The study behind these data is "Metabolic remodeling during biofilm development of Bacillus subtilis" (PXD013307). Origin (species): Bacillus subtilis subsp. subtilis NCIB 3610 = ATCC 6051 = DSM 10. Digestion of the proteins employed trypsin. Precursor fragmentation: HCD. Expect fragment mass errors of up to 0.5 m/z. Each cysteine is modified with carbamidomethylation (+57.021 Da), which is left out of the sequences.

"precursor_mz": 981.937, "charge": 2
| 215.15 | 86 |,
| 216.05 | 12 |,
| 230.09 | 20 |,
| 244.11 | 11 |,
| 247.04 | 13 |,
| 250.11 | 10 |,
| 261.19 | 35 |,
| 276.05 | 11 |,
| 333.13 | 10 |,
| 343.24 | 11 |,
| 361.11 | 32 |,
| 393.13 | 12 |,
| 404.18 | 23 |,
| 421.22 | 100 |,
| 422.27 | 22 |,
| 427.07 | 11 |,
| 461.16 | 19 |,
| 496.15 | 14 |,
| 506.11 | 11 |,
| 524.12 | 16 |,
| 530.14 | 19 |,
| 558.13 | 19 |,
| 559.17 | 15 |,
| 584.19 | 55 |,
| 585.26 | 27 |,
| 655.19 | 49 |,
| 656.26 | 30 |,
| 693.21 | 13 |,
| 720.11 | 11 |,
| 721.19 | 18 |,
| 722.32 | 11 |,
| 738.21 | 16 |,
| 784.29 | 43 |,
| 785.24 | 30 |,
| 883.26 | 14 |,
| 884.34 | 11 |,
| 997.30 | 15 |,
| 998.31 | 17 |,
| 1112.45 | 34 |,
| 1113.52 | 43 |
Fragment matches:
215.15 → b2
244.11 → y2-NH3
261.19 → y2
404.18 → y3-NH3
421.22 → y3
422.27 → y3 isotope
461.16 → b4
558.13 → b5-NH3
584.19 → y4
585.26 → y4 isotope
655.19 → y5
720.11 → b6-H2O
721.19 → b6-NH3
722.32 → b6-NH3 isotope
738.21 → b6
784.29 → y6
883.26 → y7
997.30 → y8
1112.45 → y9
Proposed peptide: TLMDNYLDNVEAYCNK (confidence 0.99)
PTMs: only the fixed ones | Molecular formula: C83H127N21O30S2 | Intensity explained: 63% | Protein match: ATP-dependent protease PrkA (prkA, P39134) | Location: 490-505 | Measured neutral mass: 1961.859 Da | Order not shown by the fragments: T1-L2, M3-D4, N5-Y6, N15-K16